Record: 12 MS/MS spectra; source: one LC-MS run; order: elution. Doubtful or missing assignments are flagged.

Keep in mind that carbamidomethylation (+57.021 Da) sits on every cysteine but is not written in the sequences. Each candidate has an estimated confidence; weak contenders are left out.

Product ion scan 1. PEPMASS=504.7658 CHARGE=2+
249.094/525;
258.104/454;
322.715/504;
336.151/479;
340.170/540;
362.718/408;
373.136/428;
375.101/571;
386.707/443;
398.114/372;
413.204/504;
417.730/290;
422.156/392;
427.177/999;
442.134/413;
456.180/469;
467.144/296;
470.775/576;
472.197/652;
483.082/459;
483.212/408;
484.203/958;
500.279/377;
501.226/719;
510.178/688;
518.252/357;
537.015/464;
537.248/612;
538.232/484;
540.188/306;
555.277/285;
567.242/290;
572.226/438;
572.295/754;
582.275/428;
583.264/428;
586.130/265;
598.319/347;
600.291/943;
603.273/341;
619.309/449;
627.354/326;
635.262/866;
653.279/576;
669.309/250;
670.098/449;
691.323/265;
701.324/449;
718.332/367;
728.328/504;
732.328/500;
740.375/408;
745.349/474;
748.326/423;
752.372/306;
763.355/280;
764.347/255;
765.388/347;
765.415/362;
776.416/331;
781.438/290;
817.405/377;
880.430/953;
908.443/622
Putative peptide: KDQEVYVK - 0.75; else anything else - 0.25
Peak labels: b4-H2O at 483.212, b4-NH3 at 484.203, b4 at 501.226, a5 at 572.295, b5-H2O at 582.275, b5-NH3 at 583.264, b5 at 600.291, b6-H2O at 745.349, b6 at 763.355, y6 at 765.415, y7 at 880.430

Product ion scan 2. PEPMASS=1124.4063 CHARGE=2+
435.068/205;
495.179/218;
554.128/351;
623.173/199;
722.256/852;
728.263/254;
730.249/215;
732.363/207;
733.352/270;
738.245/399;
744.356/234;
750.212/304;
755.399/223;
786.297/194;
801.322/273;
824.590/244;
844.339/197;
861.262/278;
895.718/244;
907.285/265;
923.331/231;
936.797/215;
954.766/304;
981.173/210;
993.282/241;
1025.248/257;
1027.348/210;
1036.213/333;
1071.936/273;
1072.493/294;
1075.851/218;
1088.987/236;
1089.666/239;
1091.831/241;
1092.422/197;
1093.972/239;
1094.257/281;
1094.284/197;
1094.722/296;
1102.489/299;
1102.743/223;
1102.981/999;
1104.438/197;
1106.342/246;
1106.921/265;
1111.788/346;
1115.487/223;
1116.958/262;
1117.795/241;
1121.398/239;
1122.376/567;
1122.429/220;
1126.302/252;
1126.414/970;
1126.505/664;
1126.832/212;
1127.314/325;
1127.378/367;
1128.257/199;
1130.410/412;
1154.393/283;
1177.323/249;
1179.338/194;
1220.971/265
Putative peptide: unknown

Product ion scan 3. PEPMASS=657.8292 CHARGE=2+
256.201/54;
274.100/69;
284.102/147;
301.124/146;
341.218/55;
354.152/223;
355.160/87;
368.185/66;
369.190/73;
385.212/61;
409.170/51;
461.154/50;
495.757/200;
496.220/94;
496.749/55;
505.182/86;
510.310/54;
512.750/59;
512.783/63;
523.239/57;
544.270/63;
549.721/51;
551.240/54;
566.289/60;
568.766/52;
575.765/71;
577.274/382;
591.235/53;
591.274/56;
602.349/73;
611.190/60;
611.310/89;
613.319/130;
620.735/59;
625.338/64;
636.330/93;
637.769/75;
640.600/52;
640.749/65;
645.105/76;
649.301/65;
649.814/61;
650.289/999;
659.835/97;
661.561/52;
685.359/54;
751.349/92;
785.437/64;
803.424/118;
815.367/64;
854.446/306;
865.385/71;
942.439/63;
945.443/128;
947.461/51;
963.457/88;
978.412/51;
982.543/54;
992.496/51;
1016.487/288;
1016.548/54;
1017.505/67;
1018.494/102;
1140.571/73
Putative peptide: no confident match

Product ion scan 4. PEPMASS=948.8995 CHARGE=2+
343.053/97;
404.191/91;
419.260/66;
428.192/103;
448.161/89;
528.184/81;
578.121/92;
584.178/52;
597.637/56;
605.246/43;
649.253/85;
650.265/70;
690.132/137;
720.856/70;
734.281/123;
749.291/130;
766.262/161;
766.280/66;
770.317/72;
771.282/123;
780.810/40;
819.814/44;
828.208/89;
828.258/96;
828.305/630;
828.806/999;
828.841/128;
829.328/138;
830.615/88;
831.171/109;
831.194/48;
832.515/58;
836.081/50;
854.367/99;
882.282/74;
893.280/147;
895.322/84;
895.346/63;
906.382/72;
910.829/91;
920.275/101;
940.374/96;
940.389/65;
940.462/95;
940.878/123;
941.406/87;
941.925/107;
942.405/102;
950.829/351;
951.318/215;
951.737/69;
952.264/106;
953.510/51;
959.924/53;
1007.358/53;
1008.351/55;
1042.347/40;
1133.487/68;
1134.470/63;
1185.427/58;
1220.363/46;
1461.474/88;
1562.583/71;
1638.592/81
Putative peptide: unidentified

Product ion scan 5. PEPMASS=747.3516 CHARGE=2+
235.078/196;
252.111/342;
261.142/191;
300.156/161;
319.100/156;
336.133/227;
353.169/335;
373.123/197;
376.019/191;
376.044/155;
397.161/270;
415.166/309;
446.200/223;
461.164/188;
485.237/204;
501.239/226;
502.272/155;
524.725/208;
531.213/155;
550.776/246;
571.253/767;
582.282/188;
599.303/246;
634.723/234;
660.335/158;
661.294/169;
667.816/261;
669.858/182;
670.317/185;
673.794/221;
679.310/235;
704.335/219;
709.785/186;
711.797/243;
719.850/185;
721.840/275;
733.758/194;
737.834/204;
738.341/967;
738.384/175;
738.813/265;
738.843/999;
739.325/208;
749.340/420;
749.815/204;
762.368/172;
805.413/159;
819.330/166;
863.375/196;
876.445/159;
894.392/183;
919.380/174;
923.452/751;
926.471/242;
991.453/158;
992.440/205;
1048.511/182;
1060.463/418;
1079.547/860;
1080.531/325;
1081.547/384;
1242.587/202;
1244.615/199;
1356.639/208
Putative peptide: HNYGVGESFTVQR - 0.50; else anything else - 0.50
Peak labels: b2-NH3 at 235.078, b2 at 252.111, b3-H2O at 397.161, b3 at 415.166, b5 at 571.253, y12-NH3 2+ at 670.317, prec-H2O 2+ at 738.341, prec-NH3 2+ at 738.843, b7-H2O at 739.325, y8 at 923.452, y10 at 1079.547, y11 at 1242.587, y12 at 1356.639

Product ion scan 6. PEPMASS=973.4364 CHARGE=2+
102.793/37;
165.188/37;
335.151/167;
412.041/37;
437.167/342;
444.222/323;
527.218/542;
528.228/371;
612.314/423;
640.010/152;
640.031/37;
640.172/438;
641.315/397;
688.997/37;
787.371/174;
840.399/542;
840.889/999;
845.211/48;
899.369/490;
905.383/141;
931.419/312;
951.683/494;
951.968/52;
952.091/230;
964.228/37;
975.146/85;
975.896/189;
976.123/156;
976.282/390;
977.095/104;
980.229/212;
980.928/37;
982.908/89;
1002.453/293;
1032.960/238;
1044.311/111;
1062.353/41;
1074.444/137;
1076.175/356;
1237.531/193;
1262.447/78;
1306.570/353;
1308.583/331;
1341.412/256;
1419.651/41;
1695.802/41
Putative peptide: EHPYLFSQCQAIHCR - 0.55; else anything else - 0.45
Peak labels: y2 at 335.151, b4 at 527.218, y8-NH3 2+ at 528.228, b6 at 787.371, y13 2+ at 840.399, b8 at 1002.453, y10 at 1306.570, y11 at 1419.651

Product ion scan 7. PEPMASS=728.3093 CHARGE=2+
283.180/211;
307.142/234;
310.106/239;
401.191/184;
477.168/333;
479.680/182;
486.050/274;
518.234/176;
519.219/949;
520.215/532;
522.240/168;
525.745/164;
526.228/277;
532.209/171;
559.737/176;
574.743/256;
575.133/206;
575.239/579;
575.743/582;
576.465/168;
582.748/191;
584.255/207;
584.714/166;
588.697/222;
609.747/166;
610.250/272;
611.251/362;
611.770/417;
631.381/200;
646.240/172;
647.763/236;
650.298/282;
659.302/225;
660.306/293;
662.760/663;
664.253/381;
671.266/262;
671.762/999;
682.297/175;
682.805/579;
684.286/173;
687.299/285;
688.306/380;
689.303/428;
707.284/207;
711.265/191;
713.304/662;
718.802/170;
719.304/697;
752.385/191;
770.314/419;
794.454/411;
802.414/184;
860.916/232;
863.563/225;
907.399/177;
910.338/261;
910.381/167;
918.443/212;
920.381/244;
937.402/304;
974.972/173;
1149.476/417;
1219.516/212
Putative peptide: no reliable match

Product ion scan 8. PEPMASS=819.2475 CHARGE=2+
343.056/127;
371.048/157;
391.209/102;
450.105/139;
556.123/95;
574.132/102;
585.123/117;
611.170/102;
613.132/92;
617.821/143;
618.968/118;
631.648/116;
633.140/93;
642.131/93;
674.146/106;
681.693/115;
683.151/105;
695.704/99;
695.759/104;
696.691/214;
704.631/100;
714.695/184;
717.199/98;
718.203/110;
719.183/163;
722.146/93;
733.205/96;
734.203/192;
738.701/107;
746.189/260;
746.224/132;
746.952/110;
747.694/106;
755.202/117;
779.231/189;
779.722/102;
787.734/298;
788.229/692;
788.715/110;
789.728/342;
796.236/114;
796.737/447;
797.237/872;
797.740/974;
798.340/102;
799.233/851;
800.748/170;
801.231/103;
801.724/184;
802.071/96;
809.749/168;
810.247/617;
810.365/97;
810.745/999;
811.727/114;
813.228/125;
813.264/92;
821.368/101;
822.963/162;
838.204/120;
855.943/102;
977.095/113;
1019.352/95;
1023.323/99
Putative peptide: not identified

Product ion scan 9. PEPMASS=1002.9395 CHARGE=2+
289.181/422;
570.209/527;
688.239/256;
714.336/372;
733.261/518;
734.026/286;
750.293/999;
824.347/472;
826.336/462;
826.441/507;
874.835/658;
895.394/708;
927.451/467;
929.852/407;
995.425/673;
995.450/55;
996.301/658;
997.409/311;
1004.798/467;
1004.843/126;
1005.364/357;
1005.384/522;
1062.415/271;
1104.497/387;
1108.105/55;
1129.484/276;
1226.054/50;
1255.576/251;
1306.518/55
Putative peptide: SQENQYQEAVNDFYAAK - 0.85; else anything else - 0.15
Peak labels: y3 at 289.181, b5-NH3 at 570.209, y6 at 714.336, b6-NH3 at 733.261, b6 at 750.293, y15 2+ at 895.394, y8 at 927.451, y11 at 1255.576

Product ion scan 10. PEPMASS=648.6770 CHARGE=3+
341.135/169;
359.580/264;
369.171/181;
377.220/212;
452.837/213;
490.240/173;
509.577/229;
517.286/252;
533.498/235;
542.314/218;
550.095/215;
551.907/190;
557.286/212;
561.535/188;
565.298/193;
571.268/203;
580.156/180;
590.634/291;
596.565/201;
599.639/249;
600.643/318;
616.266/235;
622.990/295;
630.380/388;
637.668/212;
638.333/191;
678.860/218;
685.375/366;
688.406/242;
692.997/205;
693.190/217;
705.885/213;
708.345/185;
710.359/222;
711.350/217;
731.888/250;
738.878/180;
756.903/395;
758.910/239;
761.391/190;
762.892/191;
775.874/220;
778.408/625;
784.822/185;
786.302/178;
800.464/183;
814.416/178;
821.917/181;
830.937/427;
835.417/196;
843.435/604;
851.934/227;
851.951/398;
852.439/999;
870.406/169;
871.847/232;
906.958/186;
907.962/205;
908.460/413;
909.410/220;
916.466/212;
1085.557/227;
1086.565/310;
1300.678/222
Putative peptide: not identified

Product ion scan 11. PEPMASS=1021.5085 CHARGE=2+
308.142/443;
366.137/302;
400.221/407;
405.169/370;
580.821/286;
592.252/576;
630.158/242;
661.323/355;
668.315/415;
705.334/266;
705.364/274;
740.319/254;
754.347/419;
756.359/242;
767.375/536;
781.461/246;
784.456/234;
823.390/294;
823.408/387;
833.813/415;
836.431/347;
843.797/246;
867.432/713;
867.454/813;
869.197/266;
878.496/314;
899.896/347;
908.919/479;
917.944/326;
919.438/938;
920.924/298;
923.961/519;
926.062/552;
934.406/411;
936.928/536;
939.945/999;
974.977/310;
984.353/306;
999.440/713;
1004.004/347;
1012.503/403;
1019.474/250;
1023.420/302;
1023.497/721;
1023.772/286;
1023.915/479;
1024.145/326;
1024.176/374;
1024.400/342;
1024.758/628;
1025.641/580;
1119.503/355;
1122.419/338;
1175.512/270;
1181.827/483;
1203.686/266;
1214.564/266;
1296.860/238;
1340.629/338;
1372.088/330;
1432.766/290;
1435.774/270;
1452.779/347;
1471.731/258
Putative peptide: no reliable match

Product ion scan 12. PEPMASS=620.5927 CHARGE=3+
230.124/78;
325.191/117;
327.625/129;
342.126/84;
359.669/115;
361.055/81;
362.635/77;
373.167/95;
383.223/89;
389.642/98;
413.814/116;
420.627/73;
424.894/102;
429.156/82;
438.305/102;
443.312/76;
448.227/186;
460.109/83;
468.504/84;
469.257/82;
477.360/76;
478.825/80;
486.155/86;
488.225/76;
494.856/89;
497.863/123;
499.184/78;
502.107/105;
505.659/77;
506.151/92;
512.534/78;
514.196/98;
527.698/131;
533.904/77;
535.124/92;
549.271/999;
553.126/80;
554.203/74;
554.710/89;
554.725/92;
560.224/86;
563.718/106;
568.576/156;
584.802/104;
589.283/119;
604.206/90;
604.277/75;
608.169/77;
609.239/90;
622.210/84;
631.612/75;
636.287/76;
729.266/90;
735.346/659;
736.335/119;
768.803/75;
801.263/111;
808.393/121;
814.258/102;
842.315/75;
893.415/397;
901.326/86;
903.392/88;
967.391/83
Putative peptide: no peptide assigned

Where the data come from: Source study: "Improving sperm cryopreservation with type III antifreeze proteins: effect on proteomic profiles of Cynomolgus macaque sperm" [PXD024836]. Washed sperm were sonicated in lysis buffer, and protein was quantified by BCA and digested with trypsin. Peptides were separated on a 25 cm C18 column with a nanoElute UHPLC and analysed label-free on a timsTOF Pro in PASEF mode. The digesting enzyme was trypsin. Tandem mass spectra were obtained on timsTOF Pro.